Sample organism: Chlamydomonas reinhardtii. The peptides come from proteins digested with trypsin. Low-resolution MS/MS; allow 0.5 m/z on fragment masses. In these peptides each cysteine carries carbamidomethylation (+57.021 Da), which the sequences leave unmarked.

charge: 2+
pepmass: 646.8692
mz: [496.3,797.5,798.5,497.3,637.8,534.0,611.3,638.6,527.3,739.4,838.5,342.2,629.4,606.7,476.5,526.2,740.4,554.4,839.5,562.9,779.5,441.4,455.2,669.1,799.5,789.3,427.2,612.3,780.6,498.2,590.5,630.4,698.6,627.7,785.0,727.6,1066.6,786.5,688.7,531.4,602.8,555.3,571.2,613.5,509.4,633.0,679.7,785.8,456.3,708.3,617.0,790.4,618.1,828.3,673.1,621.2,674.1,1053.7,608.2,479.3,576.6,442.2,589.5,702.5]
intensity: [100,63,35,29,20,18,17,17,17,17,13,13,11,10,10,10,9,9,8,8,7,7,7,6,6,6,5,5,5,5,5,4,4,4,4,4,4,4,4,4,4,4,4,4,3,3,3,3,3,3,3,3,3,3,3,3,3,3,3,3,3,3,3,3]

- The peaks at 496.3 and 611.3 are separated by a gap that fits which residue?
  They sit 115.0 apart, and that matches aspartate (D) (residue mass 115.0).

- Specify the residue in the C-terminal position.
  Arginine, R.

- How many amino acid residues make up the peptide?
  Residue count: 11.

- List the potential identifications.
  LLDIVKDPHSR
Certainty: 0.99

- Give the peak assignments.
  - b3, 342.2
- a4, 427.2
- y8 2+, 476.5
- y4-NH3, 479.3
- y4, 496.3
- y4 isotope, 497.3
- y9 2+, 534.0
- b5, 554.4
- b5 isotope, 555.3
- y5, 611.3
- y5 isotope, 612.3
- p-H2O 2+, 637.8
- y6, 739.4
- y6 isotope, 740.4
- b7-H2O, 779.5
- b7, 797.5
- b7 isotope, 798.5
- y7, 838.5
- y7 isotope, 839.5
- y9, 1066.6

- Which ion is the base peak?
  m/z 496.3 represents y4, namely the last 4 residues (PHSR), charge 1+.

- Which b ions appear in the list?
  b3, b5 and b7.

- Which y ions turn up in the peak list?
  y4, y5, y6, y7, y8 and y9.

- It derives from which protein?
  non-specific serine/threonine protein kinase (CHLRE_16g665600v5, A8JF80), residues 100 to 110.